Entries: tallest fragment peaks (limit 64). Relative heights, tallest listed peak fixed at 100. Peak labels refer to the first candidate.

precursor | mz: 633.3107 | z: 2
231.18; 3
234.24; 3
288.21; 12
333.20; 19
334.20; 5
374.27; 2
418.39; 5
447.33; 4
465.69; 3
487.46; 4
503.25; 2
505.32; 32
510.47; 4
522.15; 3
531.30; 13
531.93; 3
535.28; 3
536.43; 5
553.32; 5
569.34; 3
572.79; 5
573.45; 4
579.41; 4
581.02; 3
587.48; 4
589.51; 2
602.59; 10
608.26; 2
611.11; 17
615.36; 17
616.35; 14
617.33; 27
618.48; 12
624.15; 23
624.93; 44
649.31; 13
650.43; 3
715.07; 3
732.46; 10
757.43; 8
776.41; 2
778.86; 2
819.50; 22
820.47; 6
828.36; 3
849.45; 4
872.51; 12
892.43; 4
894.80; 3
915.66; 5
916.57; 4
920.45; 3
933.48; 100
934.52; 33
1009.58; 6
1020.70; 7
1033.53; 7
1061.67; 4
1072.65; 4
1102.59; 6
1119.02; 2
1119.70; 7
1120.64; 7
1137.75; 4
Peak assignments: 333.20 b2 | 374.27 y3 | 447.33 b3 | 503.25 y4 | 531.30 y9++ | 617.33 y5 | 618.48 y5 iso1 | 624.15 precursor-H2O++ | 649.31 b5 | 650.43 b5 iso1 | 732.46 y6 | 819.50 y7 | 820.47 y7 iso1 | 892.43 b7 | 933.48 y8 | 934.52 y8 iso1 | 1020.70 b8 | 1061.67 y9 | 1102.59 b9-NH3 | 1119.70 b9
Possible identities: {"[Carbamidomethyl]-FKNSDNEQVK": "85%"}
Error: +1.6 ppm; Intensity explained: 52%; Order not fixed by the main ion series: none

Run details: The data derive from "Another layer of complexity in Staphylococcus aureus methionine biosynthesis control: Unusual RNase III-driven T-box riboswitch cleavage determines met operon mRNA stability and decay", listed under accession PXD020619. Sample from Staphylococcus aureus subsp. aureus str. Newman. Conditions of this sample: strain: Newman; material: cells; medium: chemically defined medium without methionine; treatment: methionine addition after methionine deprivation; dose: 10 mM methionine; time: 60 min after methionine addition; method: Orbitrap Elite, label-free. Digestion enzyme: trypsin. Fragmented by CID. Fragments were measured at unit resolution, so match them within 0.5 m/z.